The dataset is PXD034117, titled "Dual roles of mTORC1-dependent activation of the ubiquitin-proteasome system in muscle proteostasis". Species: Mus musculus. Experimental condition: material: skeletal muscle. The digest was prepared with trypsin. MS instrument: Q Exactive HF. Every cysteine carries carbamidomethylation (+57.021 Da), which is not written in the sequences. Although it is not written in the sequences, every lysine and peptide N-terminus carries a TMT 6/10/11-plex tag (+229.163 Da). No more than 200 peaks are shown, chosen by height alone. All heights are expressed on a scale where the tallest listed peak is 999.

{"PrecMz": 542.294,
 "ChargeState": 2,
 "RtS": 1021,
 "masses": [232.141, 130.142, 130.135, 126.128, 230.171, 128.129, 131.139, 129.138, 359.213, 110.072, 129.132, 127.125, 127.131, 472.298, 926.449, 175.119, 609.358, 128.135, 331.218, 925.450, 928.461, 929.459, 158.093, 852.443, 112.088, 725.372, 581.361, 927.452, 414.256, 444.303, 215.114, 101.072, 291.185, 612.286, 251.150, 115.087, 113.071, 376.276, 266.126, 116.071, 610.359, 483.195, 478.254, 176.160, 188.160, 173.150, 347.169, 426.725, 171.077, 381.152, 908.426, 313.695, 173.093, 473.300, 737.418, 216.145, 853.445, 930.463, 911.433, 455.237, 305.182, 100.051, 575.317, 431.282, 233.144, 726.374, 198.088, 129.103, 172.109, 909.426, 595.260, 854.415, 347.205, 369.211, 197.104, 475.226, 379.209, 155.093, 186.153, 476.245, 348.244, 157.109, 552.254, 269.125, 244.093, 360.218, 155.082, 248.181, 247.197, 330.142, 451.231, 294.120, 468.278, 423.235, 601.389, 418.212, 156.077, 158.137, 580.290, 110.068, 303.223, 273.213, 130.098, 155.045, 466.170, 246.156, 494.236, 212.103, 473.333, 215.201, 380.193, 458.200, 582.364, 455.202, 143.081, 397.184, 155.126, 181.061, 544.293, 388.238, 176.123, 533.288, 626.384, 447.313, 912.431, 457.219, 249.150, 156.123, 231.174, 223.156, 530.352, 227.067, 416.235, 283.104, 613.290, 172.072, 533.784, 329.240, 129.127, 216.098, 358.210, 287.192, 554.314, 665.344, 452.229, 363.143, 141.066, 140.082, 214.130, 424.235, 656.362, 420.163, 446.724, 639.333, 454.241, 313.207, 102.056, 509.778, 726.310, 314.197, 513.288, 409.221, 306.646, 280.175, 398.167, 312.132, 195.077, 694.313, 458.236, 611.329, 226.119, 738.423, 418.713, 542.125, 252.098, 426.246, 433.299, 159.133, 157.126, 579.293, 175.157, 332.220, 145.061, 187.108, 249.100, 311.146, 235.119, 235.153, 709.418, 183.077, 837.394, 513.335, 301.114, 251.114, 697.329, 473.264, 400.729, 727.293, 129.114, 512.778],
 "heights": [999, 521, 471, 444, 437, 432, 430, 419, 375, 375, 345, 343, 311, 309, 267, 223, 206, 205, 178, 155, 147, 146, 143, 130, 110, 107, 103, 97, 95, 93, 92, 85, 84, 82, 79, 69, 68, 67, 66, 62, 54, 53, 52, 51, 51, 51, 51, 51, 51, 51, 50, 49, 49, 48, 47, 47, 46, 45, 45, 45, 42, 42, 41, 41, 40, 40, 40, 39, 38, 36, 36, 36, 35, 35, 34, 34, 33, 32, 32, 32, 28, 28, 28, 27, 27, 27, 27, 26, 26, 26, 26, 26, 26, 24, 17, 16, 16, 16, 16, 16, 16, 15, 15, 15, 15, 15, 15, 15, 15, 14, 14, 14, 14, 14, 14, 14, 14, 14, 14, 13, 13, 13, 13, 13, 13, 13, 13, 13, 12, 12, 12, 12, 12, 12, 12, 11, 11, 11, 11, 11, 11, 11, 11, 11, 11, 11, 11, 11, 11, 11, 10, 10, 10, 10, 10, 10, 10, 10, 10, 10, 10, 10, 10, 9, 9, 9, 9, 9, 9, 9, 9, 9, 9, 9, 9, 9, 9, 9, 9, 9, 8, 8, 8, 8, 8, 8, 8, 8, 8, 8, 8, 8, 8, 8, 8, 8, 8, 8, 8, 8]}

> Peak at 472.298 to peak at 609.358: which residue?
The gap comes to 137.060. The residue that fits is histidine (H), residue mass 137.059.

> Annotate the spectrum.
{"175.119": "y(1) +R", "232.141": "y(2) +G", "347.169": "y(3) +D", "475.226": "y(4) +Q", "612.286": "y(5) +H", "306.646": "y(5)++", "725.372": "y(6) +L", "359.213": "b(1) +E", "472.298": "b(2) +L", "609.358": "b(3) +H", "737.418": "b(4) +Q", "369.211": "b(4)++", "852.443": "b(5) +D", "426.725": "b(5)++", "455.237": "b(6)++ +G", "157.109": "y(1)-H2O", "158.093": "y(1)-NH3", "214.130": "y(2)-H2O", "215.114": "y(2)-NH3", "330.142": "y(3)-NH3", "457.219": "y(4)-H2O", "458.200": "y(4)-NH3", "595.260": "y(5)-NH3", "418.212": "b(5)-NH3++", "446.724": "b(6)-NH3++", "331.218": "a(1)", "444.303": "a(2)", "581.361": "a(3)", "709.418": "a(4)", "533.288": "p-H2O++", "216.098": "int(QD-CO)", "223.156": "int(LH-CO)", "244.093": "int(QD)", "251.150": "int(LH)", "266.126": "int(HQ)", "301.114": "int(QDG)", "379.209": "int(LHQ)", "381.152": "int(HQD)", "494.236": "int(LHQD)", "101.072": "immonium Q", "102.056": "immonium E", "110.072": "immonium H", "112.088": "immonium R-NH3", "129.114": "immonium R", "230.171": "cleaved tag", "126.128": "tag reporter", "127.125": "tag reporter", "127.131": "tag reporter", "128.129": "tag reporter", "128.135": "tag reporter", "129.127": "tag reporter", "129.132": "tag reporter", "129.138": "tag reporter", "130.135": "tag reporter", "130.142": "tag reporter", "131.139": "tag reporter", "176.123": "y(1) isotope", "231.174": "cleaved tag isotope", "233.144": "y(2) isotope", "332.220": "a(1) isotope", "360.218": "b(1) isotope", "418.713": "b(5)-NH3++ isotope", "473.300": "b(2) isotope", "582.364": "a(3) isotope", "610.359": "b(3) isotope", "613.290": "y(5) isotope", "726.374": "y(6) isotope", "738.423": "b(4) isotope", "853.445": "b(5) isotope"}

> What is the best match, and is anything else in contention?
1) ELHQDGR (99%)